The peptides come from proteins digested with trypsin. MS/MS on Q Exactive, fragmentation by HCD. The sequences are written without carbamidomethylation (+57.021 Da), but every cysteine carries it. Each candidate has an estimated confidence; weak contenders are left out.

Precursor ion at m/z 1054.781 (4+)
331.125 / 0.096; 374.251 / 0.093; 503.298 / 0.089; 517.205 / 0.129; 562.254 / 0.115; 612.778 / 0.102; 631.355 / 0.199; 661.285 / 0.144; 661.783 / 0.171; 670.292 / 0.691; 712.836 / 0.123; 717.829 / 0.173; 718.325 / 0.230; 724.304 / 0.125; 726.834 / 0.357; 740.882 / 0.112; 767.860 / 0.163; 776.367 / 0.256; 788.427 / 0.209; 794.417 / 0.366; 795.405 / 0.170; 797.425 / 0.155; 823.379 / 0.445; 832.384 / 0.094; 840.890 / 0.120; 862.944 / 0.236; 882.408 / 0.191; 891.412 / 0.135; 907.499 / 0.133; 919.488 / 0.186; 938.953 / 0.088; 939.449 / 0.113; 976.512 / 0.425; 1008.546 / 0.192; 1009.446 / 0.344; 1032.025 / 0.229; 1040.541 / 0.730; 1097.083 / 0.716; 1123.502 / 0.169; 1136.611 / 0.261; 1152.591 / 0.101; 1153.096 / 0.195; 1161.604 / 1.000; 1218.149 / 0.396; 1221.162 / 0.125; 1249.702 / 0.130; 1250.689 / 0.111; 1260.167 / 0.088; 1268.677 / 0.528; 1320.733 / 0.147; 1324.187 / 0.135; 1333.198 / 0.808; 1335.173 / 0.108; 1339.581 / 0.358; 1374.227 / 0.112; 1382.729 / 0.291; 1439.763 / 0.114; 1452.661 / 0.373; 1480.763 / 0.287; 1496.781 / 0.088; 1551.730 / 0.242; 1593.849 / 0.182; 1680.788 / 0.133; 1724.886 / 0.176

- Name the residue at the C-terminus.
  K, that is, lysine.

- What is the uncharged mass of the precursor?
  A neutral mass of 4215.095 Da follows from (m/z − 1.00728) × 4.

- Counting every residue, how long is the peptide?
  36 residues.

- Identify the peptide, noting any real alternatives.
  TFDRGM(+15.99)VWNTDLVETLELQNLMLCALQTIYGAEARK
Certainty: confident, 99%

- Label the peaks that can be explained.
  1161.604 [y20^2+], 1333.198 [y23^2+], 1040.541 [y18^2+], 1097.083 [y19^2+], 670.292 [b11^2+], 1268.677 [y22^2+], 823.379 [b7], 976.512 [y17^2+], 1218.149 [y21^2+], 1452.661 [b12], 794.417 [y7], 1339.581 [b11], 726.834 [b12^2+], 1382.729 [y24^2+], 1480.763 [y13], 1136.611 [y10], 776.367 [b13^2+], 1551.730 [b13], 862.944 [y15^2+], 718.325 [b12-NH3^2+], 1032.025 [y18-NH3^2+], 788.427 [y14-H2O^2+], 631.355 [y6], 1153.096 [y20-NH3^2+], 1008.546 [y9], 882.408 [b15-H2O^2+], 919.488 [y16^2+], 1593.849 [y14], 1724.886 [y15], 717.829 [b12-H2O^2+], 661.783 [b11-NH3^2+], 1123.502 [b9], 767.860 [b13-NH3^2+], 797.425 [y14^2+], 1320.733 [y12], 661.285 [b11-H2O^2+], 1324.187 [y23-H2O^2+], 891.412 [b15^2+], 1680.788 [b14], 907.499 [y8], 1249.702 [y11], 517.205 [internal WNTD], 724.304 [b6], 840.890 [b14^2+], 562.254 [b9^2+], 939.449 [b16-NH3^2+], 740.882 [y13^2+], 612.778 [b10^2+], 1152.591 [y20-H2O^2+], 331.125 [internal NTD], 832.384 [b14-NH3^2+], 374.251 [y3], 503.298 [y4], 1260.167 [y22-NH3^2+], 938.953 [b16-H2O^2+], 1496.781 [y26^2+]

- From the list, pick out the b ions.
  b6, b7, b9, b10, b11, b12, b13, b14 and b15.

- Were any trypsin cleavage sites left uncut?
  Count: 2. Location: after R4 and R35.

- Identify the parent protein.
  Succinate dehydrogenase [ubiquinone] flavoprotein subunit, mitochondrial (Sdha, Q8K2B3), residues 551 to 586.

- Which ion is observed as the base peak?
  m/z 1161.604 is y20^2+: the last 20 residues (ELQNLMLCALQTIYGAEARK), charge 2+.